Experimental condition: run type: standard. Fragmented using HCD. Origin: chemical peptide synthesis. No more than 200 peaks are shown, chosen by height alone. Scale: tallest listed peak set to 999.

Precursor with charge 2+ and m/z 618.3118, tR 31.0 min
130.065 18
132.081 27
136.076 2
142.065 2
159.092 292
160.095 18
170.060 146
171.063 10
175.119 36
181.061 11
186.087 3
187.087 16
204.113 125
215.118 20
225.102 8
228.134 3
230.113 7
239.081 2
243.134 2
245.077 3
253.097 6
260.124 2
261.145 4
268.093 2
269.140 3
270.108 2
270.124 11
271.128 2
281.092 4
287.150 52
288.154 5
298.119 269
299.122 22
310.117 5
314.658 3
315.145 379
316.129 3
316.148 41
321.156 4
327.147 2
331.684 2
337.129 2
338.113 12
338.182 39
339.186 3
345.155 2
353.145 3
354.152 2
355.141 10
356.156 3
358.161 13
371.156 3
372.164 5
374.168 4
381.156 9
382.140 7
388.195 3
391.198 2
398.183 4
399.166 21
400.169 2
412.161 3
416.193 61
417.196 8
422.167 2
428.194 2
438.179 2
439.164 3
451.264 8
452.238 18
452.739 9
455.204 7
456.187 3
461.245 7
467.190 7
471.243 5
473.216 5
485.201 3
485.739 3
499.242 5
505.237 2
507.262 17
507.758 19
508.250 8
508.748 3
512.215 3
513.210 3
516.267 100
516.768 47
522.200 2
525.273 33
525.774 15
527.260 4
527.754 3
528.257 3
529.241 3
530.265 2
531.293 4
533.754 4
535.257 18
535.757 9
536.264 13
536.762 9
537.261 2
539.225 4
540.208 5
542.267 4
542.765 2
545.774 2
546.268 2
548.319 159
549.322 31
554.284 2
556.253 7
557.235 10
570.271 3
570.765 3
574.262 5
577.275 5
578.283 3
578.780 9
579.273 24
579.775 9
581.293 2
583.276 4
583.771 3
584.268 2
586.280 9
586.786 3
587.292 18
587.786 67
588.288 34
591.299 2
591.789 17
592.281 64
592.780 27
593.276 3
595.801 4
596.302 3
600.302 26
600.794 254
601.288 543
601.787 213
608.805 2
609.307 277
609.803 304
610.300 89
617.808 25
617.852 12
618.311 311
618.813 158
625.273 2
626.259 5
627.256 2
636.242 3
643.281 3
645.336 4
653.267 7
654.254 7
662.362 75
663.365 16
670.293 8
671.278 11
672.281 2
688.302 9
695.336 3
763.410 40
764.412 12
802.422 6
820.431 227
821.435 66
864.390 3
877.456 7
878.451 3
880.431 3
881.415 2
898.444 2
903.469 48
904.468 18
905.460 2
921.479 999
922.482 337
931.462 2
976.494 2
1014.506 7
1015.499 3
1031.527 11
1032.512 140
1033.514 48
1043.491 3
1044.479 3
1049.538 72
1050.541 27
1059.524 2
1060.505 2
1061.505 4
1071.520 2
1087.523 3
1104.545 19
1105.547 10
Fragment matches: 175.119 y_1 | 338.182 y_2 | 451.264 y_3 | 548.319 y_4 | 662.362 y_5 | 331.684 y_5(2+) | 763.410 y_6 | 820.431 y_7 | 921.479 y_8 | 461.245 y_8(2+) | 1049.538 y_9 | 525.273 y_9(2+) | 315.145 b_2 | 416.193 b_3 | 473.216 b_4 | 574.262 b_5 | 688.302 b_6 | 898.444 b_8 | 1061.505 b_9 | 321.156 y_2-NH3 | 531.293 y_4-NH3 | 645.336 y_5-NH3 | 802.422 y_7-H2O | 903.469 y_8-H2O | 452.238 y_8-H2O(2+) | 1031.527 y_9-H2O | 1032.512 y_9-NH3 | 516.267 y_9-H2O(2+) | 298.119 b_2-NH3 | 398.183 b_3-H2O | 399.166 b_3-NH3 | 455.204 b_4-H2O | 456.187 b_4-NH3 | 556.253 b_5-H2O | 557.235 b_5-NH3 | 670.293 b_6-H2O | 671.278 b_6-NH3 | 880.431 b_8-H2O | 881.415 b_8-NH3 | 1043.491 b_9-H2O | 1044.479 b_9-NH3 | 287.150 a_2 | 388.195 a_3 | 546.268 a_5 | 1033.514 a_9 | 609.307 precursor-H2O(2+) | 609.803 precursor-NH3(2+) | 618.311 precursor(2+) | 230.113 int. QT | 260.124 int. TGT | 374.168 int. TGTN | 136.076 imm. Y | 159.092 imm. W | 160.095 imm. W isotope | 288.154 a_2 isotope | 299.122 b_2-NH3 isotope | 316.148 b_2 isotope | 339.186 y_2 isotope | 400.169 b_3-NH3 isotope | 417.196 b_3 isotope | 452.739 y_8-H2O(2+) isotope | 516.768 y_9-H2O(2+) isotope | 525.774 y_9(2+) isotope | 549.322 y_4 isotope | 610.300 precursor-NH3(2+) isotope | 618.813 precursor(2+) isotope | 663.365 y_5 isotope | 672.281 b_6-NH3 isotope | 764.412 y_6 isotope | 821.435 y_7 isotope | 904.468 y_8-H2O isotope | 922.482 y_8 isotope | 1050.541 y_9 isotope
Assignment: WQTGTNPLYR [very high, 99%]
PTMs: none
Formula: C56H82N16O16
Theoretical neutral mass: 1234.6095 Da
Error: -0.3 ppm
Explained intensity: 70%
Cleavages seen: 9 of 9